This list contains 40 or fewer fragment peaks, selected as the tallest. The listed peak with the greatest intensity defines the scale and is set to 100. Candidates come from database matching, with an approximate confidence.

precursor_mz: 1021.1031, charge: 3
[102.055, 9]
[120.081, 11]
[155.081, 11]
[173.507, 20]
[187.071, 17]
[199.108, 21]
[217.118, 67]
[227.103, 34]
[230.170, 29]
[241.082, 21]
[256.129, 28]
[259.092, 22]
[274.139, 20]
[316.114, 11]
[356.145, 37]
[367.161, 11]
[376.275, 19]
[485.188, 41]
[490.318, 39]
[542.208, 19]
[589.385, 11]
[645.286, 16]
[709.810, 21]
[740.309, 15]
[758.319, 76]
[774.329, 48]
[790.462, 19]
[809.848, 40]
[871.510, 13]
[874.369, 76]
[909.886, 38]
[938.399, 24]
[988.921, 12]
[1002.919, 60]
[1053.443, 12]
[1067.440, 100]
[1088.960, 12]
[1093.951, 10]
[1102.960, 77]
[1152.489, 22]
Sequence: [TMT6plex]-REEEEEEEEEAEAGEEAVPEEEGPT
Estimated confidence: almost certain
PTMs: a TMT 6/10/11-plex tag on the N-terminus
Monoisotopic mass: 3060.2894 Da
Share of listed intensity explained: 85%
Bond coverage: 13 of 24
From protein: Chromogranin-A (CHGA, P10645)
Measured neutral mass: 3060.287 Da
Termini: one end was not made by the enzyme
Stretches of unproven order: R1-E8, P19-E22, P24-T25
Annotated peaks: [(217.12, "y2"), (274.14, "y3"), (758.32, "y7"), (645.29, "b8++"), (709.81, "b9++"), (774.33, "b10++"), (809.85, "b11++"), (874.37, "b12++"), (909.89, "b13++"), (938.40, "b14++"), (1002.92, "b15++"), (1067.44, "b16++"), (1102.96, "b17++"), (1152.49, "b18++"), (102.06, "y1-H2O"), (199.11, "y2-H2O"), (256.13, "y3-H2O"), (740.31, "y7-H2O"), (1093.95, "b17-H2O++"), (155.08, "int GP"), (187.07, "int GE"), (227.10, "int PE"), (241.08, "int EE-H2O"), (259.09, "int EE"), (316.11, "int GEE"), (356.15, "int PEE"), (485.19, "int PEEE"), (542.21, "int PEEEG"), (230.17, "whole tag")]

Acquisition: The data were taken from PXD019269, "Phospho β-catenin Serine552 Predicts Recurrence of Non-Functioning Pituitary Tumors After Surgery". Source organism: Homo sapiens. Sample conditions: material: pituitary tumour tissue; clinical group: non-functioning pituitary tumour; extract: TiO2 phosphopeptide enrichment; tmt channels: non-invasive/non-recurrent (126), invasive (127, 129), recurrent (130); fraction: bRPLC fraction 2. Enzyme: trypsin. The peptide ions were fragmented by HCD; the mass spectrometer was LTQ Orbitrap.